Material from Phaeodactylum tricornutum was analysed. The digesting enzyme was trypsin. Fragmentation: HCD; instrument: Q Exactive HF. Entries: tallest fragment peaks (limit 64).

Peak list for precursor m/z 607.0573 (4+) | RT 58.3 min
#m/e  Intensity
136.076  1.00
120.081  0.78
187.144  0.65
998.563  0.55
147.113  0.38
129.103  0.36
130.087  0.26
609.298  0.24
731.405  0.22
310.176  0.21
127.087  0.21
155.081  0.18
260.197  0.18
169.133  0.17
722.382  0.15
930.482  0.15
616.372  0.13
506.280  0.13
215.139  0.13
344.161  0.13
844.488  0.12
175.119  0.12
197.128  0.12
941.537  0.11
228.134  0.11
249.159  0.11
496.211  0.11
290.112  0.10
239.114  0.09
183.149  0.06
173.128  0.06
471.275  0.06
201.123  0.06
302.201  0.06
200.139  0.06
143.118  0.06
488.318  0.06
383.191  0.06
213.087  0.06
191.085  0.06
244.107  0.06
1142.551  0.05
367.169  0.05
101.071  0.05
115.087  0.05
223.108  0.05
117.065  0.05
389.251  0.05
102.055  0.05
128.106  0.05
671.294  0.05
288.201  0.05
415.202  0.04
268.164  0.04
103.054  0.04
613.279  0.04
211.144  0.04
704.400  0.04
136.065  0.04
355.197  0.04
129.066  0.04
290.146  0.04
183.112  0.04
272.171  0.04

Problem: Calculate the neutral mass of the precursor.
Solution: Neutral mass = 4 × (m/z − 1.00728) = 2424.200 Da.

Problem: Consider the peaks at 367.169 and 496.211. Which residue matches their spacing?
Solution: It works out to 129.042, which fits glutamate (E) (residue mass 129.043).

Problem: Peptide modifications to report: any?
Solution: Yes. Mods: oxidation on M10.

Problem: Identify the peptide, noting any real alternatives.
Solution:
1. THQELIFPVM[+15.9949]APDPEKNSDIK (99%)

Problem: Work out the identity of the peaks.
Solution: y(1) (147.113); y(2) (260.197); y(6) (704.400); y(8) (930.482); y(10) (1142.551); b(2) (239.114); b(3) (367.169); b(4) (496.211); b(5) (609.298); b(6) (722.382); y(1)-H2O (129.103); y(1)-NH3 (130.087); int PVM[+15.9949] (344.161); int PEK (355.197); int PVM[+15.9949]A (415.202); int PEKNSD (671.294); imm Q (101.071); imm E (102.055); imm F (120.081)

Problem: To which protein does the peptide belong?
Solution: Cytochrome f (petA, A0T0C9), residues 152 to 172.